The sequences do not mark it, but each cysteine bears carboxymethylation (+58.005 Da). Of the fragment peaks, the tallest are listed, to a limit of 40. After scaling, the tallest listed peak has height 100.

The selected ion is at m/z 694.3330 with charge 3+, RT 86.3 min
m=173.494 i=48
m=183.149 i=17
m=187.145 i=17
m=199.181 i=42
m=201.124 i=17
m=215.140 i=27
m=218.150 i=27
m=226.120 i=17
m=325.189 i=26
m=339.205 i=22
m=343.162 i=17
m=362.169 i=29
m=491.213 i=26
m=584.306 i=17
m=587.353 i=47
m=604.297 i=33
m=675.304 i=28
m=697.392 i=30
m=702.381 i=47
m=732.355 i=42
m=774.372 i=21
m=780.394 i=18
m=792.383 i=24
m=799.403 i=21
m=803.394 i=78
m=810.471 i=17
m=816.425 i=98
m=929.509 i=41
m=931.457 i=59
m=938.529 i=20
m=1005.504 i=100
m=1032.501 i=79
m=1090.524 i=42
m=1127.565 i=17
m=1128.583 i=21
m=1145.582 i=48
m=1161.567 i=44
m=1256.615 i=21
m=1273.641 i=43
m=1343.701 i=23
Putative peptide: LTYDEAVQACLNDGAQIAK
Confidence in the match: high
Close rivals: none
PTMs: only the fixed ones | Theoretical neutral mass: 2079.9783 Da | Precursor error: -0.5 ppm | Intensity explained: 37% | Protein's organism: Sus scrofa | Measured neutral mass: 2079.977 Da
Explained peaks:
- 218.150: y2
- 587.353: y6
- 702.381: y7
- 816.425: y8
- 929.509: y9
- 1090.524: y10
- 1161.567: y11
- 215.140: b2
- 792.383: b7
- 201.124: y2-NH3
- 799.403: y8-NH3
- 675.304: b6-H2O
- 774.372: b7-H2O
- 187.145: a2
- 343.162: LND internal

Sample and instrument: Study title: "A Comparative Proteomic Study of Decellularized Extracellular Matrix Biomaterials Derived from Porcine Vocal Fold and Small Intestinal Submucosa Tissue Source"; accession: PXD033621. In terms of species, the sample is from Sus scrofa. Sample details: material: vocal fold; treatment: decellularized. Enzyme used for proteolysis: trypsin. The peptides were measured on Orbitrap Fusion.